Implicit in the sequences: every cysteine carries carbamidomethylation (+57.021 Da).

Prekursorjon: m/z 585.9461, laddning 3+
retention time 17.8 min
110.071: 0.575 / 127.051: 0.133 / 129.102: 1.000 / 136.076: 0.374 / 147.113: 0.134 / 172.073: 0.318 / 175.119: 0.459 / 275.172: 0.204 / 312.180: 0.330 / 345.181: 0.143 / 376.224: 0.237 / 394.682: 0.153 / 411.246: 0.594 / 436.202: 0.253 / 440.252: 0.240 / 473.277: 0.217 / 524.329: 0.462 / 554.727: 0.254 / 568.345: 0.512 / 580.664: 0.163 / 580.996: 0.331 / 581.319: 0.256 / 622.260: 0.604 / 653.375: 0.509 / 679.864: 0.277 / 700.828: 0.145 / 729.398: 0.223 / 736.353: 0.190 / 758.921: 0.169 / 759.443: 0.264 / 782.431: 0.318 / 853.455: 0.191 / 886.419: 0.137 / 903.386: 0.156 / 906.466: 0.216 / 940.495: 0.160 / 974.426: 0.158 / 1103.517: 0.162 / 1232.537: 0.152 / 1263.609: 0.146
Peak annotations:
  110.07 immonium H
  136.08 immonium Y
  172.07 b2
  175.12 y1
  312.18 y2
  411.25 y3
  524.33 y4
  653.38 y5
  700.83 y11 2+
  736.35 y12 2+
  782.43 y6
  853.46 y7
  903.39 b8
  940.50 y8
  974.43 b9
  1263.61 y10
Suggested sequence: GNLAHCYSAEELVHR [high]
Modifications: only the fixed ones | Calculated mass: 1754.8159 Da | Mass error: +0.4 ppm | Explained intensity: 44% | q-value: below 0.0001 | From protein: Homeobox protein Hox-A11 (HOXA11, P31270) | Residues: 77-91 | Measured neutral mass: 1754.816 Da | Order not fixed by the main ion series: G1-N2, C6-Y7

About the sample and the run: The sample is from Homo sapiens. Sample conditions: material: cell lysate affinity pull-down. The protease here was trypsin. Setup: Q Exactive Plus, HCD.